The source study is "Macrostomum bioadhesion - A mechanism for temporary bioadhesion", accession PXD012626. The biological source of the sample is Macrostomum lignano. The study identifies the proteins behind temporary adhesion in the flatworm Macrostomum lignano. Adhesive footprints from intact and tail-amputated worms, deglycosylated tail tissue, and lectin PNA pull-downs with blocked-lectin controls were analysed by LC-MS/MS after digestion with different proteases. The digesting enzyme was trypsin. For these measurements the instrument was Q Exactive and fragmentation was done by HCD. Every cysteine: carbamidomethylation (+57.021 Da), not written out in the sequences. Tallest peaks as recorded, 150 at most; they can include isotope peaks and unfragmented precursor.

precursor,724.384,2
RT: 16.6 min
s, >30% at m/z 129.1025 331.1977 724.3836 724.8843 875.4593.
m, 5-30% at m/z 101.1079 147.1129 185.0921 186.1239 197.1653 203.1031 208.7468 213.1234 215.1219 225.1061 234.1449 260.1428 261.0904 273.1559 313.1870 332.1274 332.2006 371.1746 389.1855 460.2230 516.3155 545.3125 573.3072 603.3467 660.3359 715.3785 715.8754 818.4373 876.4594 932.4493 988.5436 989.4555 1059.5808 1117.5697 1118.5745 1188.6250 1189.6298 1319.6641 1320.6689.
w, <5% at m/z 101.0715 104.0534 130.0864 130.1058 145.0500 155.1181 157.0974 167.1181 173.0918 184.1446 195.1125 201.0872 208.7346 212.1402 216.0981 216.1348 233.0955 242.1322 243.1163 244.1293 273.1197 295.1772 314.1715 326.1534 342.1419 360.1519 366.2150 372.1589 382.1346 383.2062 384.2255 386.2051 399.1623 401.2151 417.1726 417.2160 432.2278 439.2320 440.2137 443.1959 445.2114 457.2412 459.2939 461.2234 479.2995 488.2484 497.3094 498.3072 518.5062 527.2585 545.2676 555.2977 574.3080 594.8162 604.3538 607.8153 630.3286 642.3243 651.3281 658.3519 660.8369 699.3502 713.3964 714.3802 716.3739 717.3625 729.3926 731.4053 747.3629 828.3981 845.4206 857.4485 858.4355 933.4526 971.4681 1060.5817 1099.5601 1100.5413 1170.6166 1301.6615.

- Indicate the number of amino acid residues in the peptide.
  The peptide is 14 residues long.

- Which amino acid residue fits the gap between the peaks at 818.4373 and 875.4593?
  The residue matching the gap of 57.0220 is glycine (G), residue mass 57.0215.

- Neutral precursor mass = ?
  Result 1446.753 Da; calc: (m/z − 1.00728) × 2.

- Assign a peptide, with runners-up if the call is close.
  KMEALGSQSGKPSK
Confidence: 99%
Other contenders: none close

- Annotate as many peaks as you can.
  129.10 y1-18, 331.20 y3, 724.38 prec^2+, 875.46 y9, 724.88 prec^2+ isotope, 1117.57 b11, 1188.63 y12, 988.54 y10, 573.31 b5, 1059.58 y11, 1319.66 y13, 147.11 y1, 234.14 y2, 389.19 b3, 313.19 y3-18, 260.14 b2, 460.22 b4, 715.38 prec-18^2+, 332.13 int(MEA), 603.35 y6, 660.34 y13^2+, 876.46 y9 isotope, 715.88 prec-18^2+ isotope, 516.32 y5, 101.11 a1, 818.44 y8, 1189.63 y12 isotope, 371.17 b3-18, 1118.57 b11 isotope, 1320.67 y13 isotope, 332.20 y3 isotope, 545.31 a5, 186.12 int(GK), 261.09 int(ME), 273.16 int(SGK), 185.09 int(PS), 932.45 b9, 216.13 y2-18, 630.33 b6, 201.09 int(EA), 243.12 b2-17, 459.29 y4, 360.15 int(GSQS), 594.82 y12^2+, 130.09 y1-17, 1170.62 y12-18, 845.42 b8, 1060.58 y11 isotope, 717.36 b7, 242.13 b2-18, 858.44 y9-17, 660.84 y13^2+ isotope, 104.05 Imm-M, 443.20 b4-17, 651.33 b13^2+, 216.10 int(SQ), 716.37 prec-18^2+ 2nd isotope, 101.07 Imm-Q, 314.17 y3-17, 1100.54 b11-17, 273.12 int(GSQ), 401.22 int(QSGK), 731.41 y7, 574.31 b5 isotope, 445.21 int(MEAL), 642.32 b13-18^2+, 130.11 y1-18 isotope, 857.45 y9-18, 386.21 int(LGSQ), 1099.56 b11-18, 714.38 y7-17, 555.30 b5-18, 699.35 b7-18, 233.10 int(ME-28), 461.22 b4 isotope, 1301.66 b13, 607.82 b12^2+, 604.35 y6 isotope, 432.23 a4, 157.10 int(PS-28), 372.16 b3-17, 173.09 int(EA-28), 971.47 b10-18, 828.40 b8-17, 933.45 b9 isotope, 713.40 y7-18

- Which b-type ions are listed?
  b2, b3, b4, b5, b6, b7, b8, b9, b11, b12 and b13.

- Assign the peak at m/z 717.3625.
  The peak at m/z 717.3625 is assigned to b7, which represents the first 7 residues (KMEALGS), charge 1+.

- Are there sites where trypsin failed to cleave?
  1, on the C-terminal side of K1.